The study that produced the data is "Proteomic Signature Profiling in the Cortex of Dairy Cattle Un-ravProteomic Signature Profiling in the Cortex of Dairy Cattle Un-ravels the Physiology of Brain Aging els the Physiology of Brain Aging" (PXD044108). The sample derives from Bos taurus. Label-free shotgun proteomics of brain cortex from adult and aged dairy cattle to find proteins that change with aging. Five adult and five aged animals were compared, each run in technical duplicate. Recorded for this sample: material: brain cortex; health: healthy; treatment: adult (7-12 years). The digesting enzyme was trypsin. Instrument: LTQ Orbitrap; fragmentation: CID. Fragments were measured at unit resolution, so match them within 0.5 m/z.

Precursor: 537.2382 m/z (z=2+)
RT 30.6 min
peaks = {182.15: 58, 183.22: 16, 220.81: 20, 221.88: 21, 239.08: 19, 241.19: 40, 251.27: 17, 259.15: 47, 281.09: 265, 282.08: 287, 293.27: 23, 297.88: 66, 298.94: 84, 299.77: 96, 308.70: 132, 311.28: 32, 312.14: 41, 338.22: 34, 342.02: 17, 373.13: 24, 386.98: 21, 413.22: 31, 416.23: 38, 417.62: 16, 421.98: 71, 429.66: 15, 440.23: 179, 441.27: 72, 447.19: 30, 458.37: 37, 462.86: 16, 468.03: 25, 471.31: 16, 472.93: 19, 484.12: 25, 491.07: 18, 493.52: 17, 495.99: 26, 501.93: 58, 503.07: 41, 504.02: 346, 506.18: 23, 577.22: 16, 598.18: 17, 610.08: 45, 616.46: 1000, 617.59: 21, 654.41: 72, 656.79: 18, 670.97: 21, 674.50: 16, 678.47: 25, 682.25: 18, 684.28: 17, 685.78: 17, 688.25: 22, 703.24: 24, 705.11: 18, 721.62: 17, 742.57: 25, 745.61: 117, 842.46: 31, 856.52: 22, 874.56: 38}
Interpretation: QAEEPPC[Carbamidomethyl]SR (prob. 99%)
Modified residues: carbamidomethylation on C7
Formula: C42H68N14O17S
Calculated mass: 1072.4608 Da
Bond coverage: 3 of 8
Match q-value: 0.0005
Source protein: LanC-like protein 2 (LANCL2, A0AAF6DMH4)
Species: Bos taurus
Observed mass: 1072.462 Da
Residues whose order the peaks leave open: Q1-A2, P5-R9
Peak identities: y5 (616.46) | y5^2 (308.70) | y6 (745.61) | y7 (874.56) | b4 (458.37) | y5-18^2 (299.77) | y7-18 (856.52) | b2-18 (182.15) | b3-18 (311.28) | b4-18 (440.23) | y5 isotope (617.59)